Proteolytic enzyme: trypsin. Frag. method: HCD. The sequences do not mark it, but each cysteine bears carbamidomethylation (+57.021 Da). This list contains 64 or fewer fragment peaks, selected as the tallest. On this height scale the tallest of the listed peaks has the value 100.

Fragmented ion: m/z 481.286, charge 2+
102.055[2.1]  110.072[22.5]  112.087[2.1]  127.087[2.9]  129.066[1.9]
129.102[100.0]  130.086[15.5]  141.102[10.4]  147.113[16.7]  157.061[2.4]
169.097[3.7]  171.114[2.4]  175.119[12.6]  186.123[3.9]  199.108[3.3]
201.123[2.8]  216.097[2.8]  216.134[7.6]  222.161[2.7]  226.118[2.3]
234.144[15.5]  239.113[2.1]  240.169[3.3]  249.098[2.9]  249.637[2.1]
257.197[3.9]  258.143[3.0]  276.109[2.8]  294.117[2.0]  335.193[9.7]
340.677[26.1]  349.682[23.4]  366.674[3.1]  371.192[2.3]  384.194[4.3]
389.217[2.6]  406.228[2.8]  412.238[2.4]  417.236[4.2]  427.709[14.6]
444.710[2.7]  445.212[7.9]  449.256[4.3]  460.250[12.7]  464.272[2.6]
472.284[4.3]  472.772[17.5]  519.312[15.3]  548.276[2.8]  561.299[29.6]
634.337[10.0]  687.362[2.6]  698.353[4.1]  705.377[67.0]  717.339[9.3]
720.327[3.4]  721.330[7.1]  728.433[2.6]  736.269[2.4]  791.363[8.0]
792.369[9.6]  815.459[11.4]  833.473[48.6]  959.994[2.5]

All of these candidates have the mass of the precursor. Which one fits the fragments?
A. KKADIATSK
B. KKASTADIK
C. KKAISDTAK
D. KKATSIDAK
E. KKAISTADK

KKADIATSK, labeled A. How many b and y ions does each candidate match? 12 for A, 7 for B, 7 for C, 7 for D and 7 for E.

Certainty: 99%
Peak assignments: 129.102 y1-H2O, 705.377 y7, 833.473 y8, 472.772 p-NH3++, 147.113 y1, 130.086 y1-NH3, 234.144 y2, 519.312 y5, 815.459 b8, 634.337 y6, 335.193 y3, 216.134 y2-H2O, 472.284 p-H2O++, 417.236 y8++, 257.197 b2, 240.169 b2-NH3, 406.228 y4, 728.433 b7, 687.362 y7-H2O, 371.192 int(ADIA)